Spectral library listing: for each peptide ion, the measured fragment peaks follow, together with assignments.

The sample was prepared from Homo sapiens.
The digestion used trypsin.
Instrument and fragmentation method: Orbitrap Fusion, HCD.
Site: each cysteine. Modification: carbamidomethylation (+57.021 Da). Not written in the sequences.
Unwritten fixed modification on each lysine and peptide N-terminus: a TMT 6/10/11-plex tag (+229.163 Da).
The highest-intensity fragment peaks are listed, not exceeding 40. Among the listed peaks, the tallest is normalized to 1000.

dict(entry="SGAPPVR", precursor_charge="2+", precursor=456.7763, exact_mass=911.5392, peak_list=[(110.07,37),(112.09,31,"Imm-R-NH3"),(116.07,25),(158.09,62,"y1-NH3"),(173.46,34),(175.12,556,"y1"),(188.16,18),(230.17,172,"cleaved tag"),(248.18,36),(266.19,22),(271.66,266),(289.21,33,"a1"),(294.18,33,"PPV internal"),(311.21,26),(317.20,67,"b1"),(320.19,53),(354.21,59,"y3-NH3"),(371.24,21,"y3"),(374.22,71,"b2"),(408.26,54),(417.27,118,"a3"),(441.77,21),(444.26,30),(445.26,1000,"b3"),(447.77,76,"precursor-H2O²⁺"),(451.27,202,"y4-NH3"),(468.29,132,"y4"),(497.28,20),(539.33,25,"y5"),(542.31,142,"b4"),(596.35,110,"y6"),(639.36,22,"b5"),(683.38,152),(710.44,180,"a6"),(737.40,27),(738.44,164,"b6"),(740.41,42),(754.42,185),(755.42,337),(757.43,438)])
Estimated confidence: 99%